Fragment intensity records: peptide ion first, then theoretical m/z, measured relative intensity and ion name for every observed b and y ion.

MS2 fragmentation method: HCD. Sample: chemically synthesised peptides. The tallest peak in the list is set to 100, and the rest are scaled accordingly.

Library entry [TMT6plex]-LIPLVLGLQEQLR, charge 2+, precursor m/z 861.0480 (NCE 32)
mz 175.119; rel 5; id y1+ / mz 343.254; rel 51; id b1+ / mz 416.262; rel 4; id y3+ / mz 456.338; rel 78; id b2+ / mz 545.304; rel 1; id y4+ / mz 633.382; rel 2; id y11++
mz 666.475; rel 5; id b4+ / mz 673.363; rel 1; id y5+ / mz 689.924; rel 2; id y12++ / mz 765.544; rel 9; id b5+ / mz 786.447; rel 1; id y6+ / mz 843.468; rel 9; id y7+
mz 878.628; rel 5; id b6+ / mz 935.649; rel 3; id b7+ / mz 956.552; rel 9; id y8+ / mz 1048.733; rel 2; id b8+ / mz 1055.621; rel 5; id y9+ / mz 1168.705; rel 3; id y10+
mz 1176.792; rel 2; id b9+ / mz 1265.758; rel 100; id y11+ / mz 1305.834; rel 2; id b10+ / mz 1378.842; rel 16; id y12+ / mz 1433.893; rel 1; id b11+ / mz 1546.977; rel 2; id b12+

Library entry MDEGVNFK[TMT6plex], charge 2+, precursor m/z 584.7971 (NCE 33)
mz 247.075; rel 28; id b2+ / mz 376.117; rel 8; id b3+ / mz 376.276; rel 56; id y1+ / mz 433.139; rel 14; id b4+ / mz 461.763; rel 1; id y6++ / mz 523.344; rel 42; id y2+
mz 532.207; rel 4; id b5+ / mz 637.387; rel 100; id y3+ / mz 736.456; rel 12; id y4+ / mz 793.477; rel 20; id y5+ / mz 922.520; rel 5; id y6+ / mz 1037.547; rel 3; id y7+

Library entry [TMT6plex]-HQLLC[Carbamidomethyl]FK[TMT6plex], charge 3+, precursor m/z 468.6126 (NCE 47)
mz 184.118; rel 13; id b1++ / mz 248.147; rel 35; id b2++ / mz 304.690; rel 3; id b3++ / mz 367.229; rel 100; id b1+ / mz 376.276; rel 37; id y1+ / mz 495.288; rel 68; id b2+
mz 523.344; rel 24; id y2+ / mz 608.372; rel 11; id b3+ / mz 683.375; rel 14; id y3+ / mz 721.456; rel 1; id b4+ / mz 796.459; rel 2; id y4+

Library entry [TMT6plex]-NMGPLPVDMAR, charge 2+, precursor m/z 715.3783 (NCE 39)
mz 175.119; rel 43; id y1+ / mz 246.156; rel 7; id y2+ / mz 344.213; rel 55; id b1+ / mz 377.197; rel 100; id y3+ / mz 475.254; rel 23; id b2+ / mz 492.223; rel 4; id y4+
mz 532.275; rel 37; id b3+ / mz 629.328; rel 11; id b4+ / mz 688.345; rel 18; id y6+ / mz 742.412; rel 52; id b5+ / mz 801.429; rel 4; id y7+ / mz 839.465; rel 2; id b6+
mz 898.482; rel 13; id y8+ / mz 938.533; rel 6; id b7+ / mz 955.503; rel 23; id y9+ / mz 1053.560; rel 24; id b8+ / mz 1086.543; rel 13; id y10+ / mz 1184.600; rel 4; id b9+

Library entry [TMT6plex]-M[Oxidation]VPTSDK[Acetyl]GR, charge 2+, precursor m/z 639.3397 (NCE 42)
mz 175.119; rel 32; id y1+ / mz 232.140; rel 4; id y2+ / mz 377.206; rel 19; id b1+ / mz 402.246; rel 100; id y3+ / mz 476.274; rel 8; id b2+ / mz 517.273; rel 7; id y4+
mz 604.305; rel 12; id y5+ / mz 705.353; rel 4; id y6+ / mz 802.405; rel 54; id y7+ / mz 876.433; rel 2; id b6+ / mz 901.474; rel 17; id y8+

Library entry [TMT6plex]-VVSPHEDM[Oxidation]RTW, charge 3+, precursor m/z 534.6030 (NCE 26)
mz 205.097; rel 7; id y1+ / mz 329.239; rel 7; id b1+ / mz 375.229; rel 85; id b5++ / mz 428.307; rel 15; id b2+ / mz 439.750; rel 52; id b6++ / mz 462.246; rel 5; id y3+
mz 495.709; rel 4; id y7++ / mz 497.264; rel 66; id b7++ / mz 515.339; rel 100; id b3+ / mz 544.235; rel 26; id y8++ / mz 609.281; rel 38; id y4+ / mz 612.392; rel 12; id b4+
mz 699.356; rel 6; id b10++ / mz 724.308; rel 45; id y5+ / mz 853.351; rel 98; id y6+ / mz 990.410; rel 16; id y7+

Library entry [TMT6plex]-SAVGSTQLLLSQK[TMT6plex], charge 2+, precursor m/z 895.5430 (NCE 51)
mz 317.202; rel 100; id b1+ / mz 376.276; rel 18; id y1+ / mz 388.239; rel 95; id b2+ / mz 487.308; rel 44; id b3+ / mz 504.334; rel 6; id y2+ / mz 544.329; rel 36; id b4+
mz 591.366; rel 9; id y3+ / mz 631.361; rel 30; id b5+ / mz 732.409; rel 15; id b6+ / mz 860.468; rel 18; id b7+ / mz 973.552; rel 3; id b8+

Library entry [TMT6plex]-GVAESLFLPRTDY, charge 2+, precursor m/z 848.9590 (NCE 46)
mz 182.081; rel 8; id y1+ / mz 287.192; rel 100; id b1+ / mz 297.108; rel 5; id y2+ / mz 386.260; rel 64; id b2+ / mz 398.156; rel 2; id y3+ / mz 457.297; rel 42; id b3+
mz 554.257; rel 2; id y4+ / mz 586.340; rel 68; id b4+ / mz 651.310; rel 14; id y5+ / mz 673.372; rel 95; id b5+ / mz 764.394; rel 3; id y6+ / mz 786.456; rel 34; id b6+
mz 911.462; rel 2; id y7+ / mz 933.524; rel 11; id b7+ / mz 1046.608; rel 2; id b8+ / mz 1111.578; rel 3; id y9+